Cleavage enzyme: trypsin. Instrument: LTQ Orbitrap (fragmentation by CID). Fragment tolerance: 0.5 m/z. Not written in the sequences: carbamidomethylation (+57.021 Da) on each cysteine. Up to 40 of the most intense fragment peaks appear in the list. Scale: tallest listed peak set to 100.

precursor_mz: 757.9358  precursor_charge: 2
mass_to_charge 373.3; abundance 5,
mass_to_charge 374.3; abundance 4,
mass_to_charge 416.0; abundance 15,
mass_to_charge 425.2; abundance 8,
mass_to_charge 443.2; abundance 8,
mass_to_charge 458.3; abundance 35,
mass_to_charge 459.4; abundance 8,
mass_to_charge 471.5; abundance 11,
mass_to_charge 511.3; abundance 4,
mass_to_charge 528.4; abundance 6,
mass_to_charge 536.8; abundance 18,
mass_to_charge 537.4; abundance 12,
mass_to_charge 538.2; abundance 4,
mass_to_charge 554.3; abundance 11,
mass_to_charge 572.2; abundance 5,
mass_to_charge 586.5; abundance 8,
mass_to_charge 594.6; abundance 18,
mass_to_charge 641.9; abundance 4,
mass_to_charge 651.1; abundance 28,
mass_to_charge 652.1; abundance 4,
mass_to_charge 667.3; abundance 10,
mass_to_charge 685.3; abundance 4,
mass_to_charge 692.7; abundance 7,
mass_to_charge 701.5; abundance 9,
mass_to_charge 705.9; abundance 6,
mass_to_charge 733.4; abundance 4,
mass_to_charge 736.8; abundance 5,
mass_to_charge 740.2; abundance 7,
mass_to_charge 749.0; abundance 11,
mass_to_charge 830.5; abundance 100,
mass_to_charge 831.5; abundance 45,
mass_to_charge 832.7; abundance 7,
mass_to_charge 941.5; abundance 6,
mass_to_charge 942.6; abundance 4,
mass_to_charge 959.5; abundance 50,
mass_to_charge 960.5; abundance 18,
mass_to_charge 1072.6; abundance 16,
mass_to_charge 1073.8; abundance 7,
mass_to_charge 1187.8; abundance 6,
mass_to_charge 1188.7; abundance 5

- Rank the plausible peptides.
  LTLDIEPFKPVSR
Match confidence: 0.99

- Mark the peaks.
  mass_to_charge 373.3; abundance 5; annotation n/a,
mass_to_charge 374.3; abundance 4; annotation n/a,
mass_to_charge 416.0; abundance 15; annotation y7++,
mass_to_charge 425.2; abundance 8; annotation b4-H2O,
mass_to_charge 443.2; abundance 8; annotation b4,
mass_to_charge 458.3; abundance 35; annotation y4,
mass_to_charge 459.4; abundance 8; annotation y4 M+1,
mass_to_charge 471.5; abundance 11; annotation y8-H2O++,
mass_to_charge 511.3; abundance 4; annotation n/a,
mass_to_charge 528.4; abundance 6; annotation a5,
mass_to_charge 536.8; abundance 18; annotation y9++,
mass_to_charge 537.4; abundance 12; annotation n/a,
mass_to_charge 538.2; abundance 4; annotation n/a,
mass_to_charge 554.3; abundance 11; annotation n/a,
mass_to_charge 572.2; abundance 5; annotation n/a,
mass_to_charge 586.5; abundance 8; annotation y5,
mass_to_charge 594.6; abundance 18; annotation y10++,
mass_to_charge 641.9; abundance 4; annotation y11-H2O++,
mass_to_charge 651.1; abundance 28; annotation y11++,
mass_to_charge 652.1; abundance 4; annotation n/a,
mass_to_charge 667.3; abundance 10; annotation b6-H2O,
mass_to_charge 685.3; abundance 4; annotation b6,
mass_to_charge 692.7; abundance 7; annotation n/a,
mass_to_charge 701.5; abundance 9; annotation y12++,
mass_to_charge 705.9; abundance 6; annotation n/a,
mass_to_charge 733.4; abundance 4; annotation y6,
mass_to_charge 736.8; abundance 5; annotation n/a,
mass_to_charge 740.2; abundance 7; annotation n/a,
mass_to_charge 749.0; abundance 11; annotation precursor-H2O++,
mass_to_charge 830.5; abundance 100; annotation y7,
mass_to_charge 831.5; abundance 45; annotation y7 M+1,
mass_to_charge 832.7; abundance 7; annotation n/a,
mass_to_charge 941.5; abundance 6; annotation y8-H2O,
mass_to_charge 942.6; abundance 4; annotation n/a,
mass_to_charge 959.5; abundance 50; annotation y8,
mass_to_charge 960.5; abundance 18; annotation y8 M+1,
mass_to_charge 1072.6; abundance 16; annotation y9,
mass_to_charge 1073.8; abundance 7; annotation n/a,
mass_to_charge 1187.8; abundance 6; annotation n/a,
mass_to_charge 1188.7; abundance 5; annotation n/a